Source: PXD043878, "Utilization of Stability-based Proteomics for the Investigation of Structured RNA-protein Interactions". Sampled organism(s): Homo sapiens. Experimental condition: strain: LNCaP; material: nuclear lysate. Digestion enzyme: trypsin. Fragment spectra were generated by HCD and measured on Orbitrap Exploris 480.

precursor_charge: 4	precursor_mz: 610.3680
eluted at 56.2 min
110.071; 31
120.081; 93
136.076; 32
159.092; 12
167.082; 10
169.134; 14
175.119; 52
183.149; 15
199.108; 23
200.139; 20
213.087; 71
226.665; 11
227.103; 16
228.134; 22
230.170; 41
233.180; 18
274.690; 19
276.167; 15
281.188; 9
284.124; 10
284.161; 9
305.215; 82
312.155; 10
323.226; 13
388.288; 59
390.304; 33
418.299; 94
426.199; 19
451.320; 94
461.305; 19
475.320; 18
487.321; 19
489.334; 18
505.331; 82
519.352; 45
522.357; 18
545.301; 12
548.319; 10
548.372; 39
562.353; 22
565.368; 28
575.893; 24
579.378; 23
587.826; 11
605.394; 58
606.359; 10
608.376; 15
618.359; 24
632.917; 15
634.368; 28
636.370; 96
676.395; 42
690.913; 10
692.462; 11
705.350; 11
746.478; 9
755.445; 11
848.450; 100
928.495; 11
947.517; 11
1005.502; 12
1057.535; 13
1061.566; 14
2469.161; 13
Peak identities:
451.320,y1 +K[+304.2071]
548.372,y2 +P
274.690,y2++
605.394,y3 +G
519.352,y4++ +K[+304.2071]
575.893,y5++ +L
632.917,y6++ +N
746.478,y8++ +NL
418.299,b1 +[+304.2071]-I
505.331,b2 +S
636.370,b3 +M
848.450,b5 +PD
947.517,b6 +V
1061.566,b7 +N
487.321,b2-H2O
618.359,b3-H2O
390.304,a1
608.376,a3
200.139,NL-CO internal
213.087,PD internal
228.134,NL internal
312.155,PDV internal
426.199,PDVN internal
305.215,intact tag
What it could be:
1. [+304.2071]-ISMPDVNLNLK[+304.2071]GPK[+304.2071] - confident
Molecular formula: C91[13C]21H191N21[15N]6O29S; Precursor error: -4.9 ppm; Share of listed intensity explained: 55%; Backbone bonds with an ion: 12 of 13; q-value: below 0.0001; Source protein: Neuroblast differentiation-associated protein AHNAK (AHNAK, Q09666); Position in protein: 2184-2197; Observed mass: 2437.443 Da; Residues the ladder does not order: P4-D5